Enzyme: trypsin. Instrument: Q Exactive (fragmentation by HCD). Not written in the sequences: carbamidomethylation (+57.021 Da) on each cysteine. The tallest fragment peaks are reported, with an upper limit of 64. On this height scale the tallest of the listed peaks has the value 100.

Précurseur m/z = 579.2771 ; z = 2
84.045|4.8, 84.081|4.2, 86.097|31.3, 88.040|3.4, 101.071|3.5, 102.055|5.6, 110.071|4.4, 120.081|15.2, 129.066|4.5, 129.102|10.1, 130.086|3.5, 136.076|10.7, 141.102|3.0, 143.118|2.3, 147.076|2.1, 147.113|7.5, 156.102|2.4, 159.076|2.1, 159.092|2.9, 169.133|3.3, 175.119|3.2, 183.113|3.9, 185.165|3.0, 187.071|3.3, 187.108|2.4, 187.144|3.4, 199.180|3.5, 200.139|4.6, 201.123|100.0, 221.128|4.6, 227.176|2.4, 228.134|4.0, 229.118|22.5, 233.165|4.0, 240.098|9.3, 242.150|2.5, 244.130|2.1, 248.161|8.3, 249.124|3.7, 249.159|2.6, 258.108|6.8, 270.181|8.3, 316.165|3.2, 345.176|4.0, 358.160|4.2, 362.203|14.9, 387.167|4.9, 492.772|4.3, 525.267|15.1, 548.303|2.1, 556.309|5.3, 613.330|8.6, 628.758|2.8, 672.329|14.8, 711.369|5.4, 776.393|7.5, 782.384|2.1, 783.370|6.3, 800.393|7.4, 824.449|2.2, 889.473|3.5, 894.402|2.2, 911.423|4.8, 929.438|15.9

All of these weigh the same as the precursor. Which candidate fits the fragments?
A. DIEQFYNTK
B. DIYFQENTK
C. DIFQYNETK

Final answer: A, DIEQFYNTK. b and y ion matches: 9 for A, 5 for B and 4 for C.

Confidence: 99%
Fragment ions: 84.045 imm(E-H2O), 84.081 imm(K-NH3), 86.097 imm(L/I), 88.040 a1, 101.071 imm(Q), 102.055 imm(E), 120.081 imm(F), 129.102 y1-H2O, 130.086 y1-NH3, 136.076 imm(Y), 147.113 y1, 201.123 a2, 229.118 b2, 240.098 internal-EQ-H2O, 248.161 y2, 258.108 internal-EQ, 345.176 y3-NH3, 358.160 b3, 362.203 y3, 525.267 y4, 672.329 y5, 782.384 y6-H2O, 783.370 y6-NH3, 800.393 y6, 911.423 y7-H2O, 929.438 y7